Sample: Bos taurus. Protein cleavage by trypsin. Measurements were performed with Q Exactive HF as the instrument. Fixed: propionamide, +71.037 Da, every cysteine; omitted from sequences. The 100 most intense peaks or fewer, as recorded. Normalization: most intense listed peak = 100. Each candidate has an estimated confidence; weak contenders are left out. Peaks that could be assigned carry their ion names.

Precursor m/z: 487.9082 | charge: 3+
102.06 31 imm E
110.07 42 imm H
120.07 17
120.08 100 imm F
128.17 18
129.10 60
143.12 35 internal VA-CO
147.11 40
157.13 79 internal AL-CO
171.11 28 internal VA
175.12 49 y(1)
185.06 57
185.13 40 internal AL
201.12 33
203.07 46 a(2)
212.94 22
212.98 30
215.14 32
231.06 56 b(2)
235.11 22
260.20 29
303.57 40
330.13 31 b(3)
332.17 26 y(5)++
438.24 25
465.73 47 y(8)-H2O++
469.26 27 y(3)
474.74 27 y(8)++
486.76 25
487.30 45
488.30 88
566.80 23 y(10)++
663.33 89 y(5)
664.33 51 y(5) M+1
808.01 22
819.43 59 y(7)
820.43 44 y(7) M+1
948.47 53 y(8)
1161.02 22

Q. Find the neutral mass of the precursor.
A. 1460.703 Da; that is (m/z − 1.00728) times 3.

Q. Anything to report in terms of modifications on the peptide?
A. No modification to report.

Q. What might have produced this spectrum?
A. DDVALEGVGHFFR, probability 99%

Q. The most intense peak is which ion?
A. m/z 120.08 corresponds to imm F, i.e. the immonium ion of phenylalanine.

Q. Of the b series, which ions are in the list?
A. b2 and b3.

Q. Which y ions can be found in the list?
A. y1, y3, y5, y7, y8 and y10.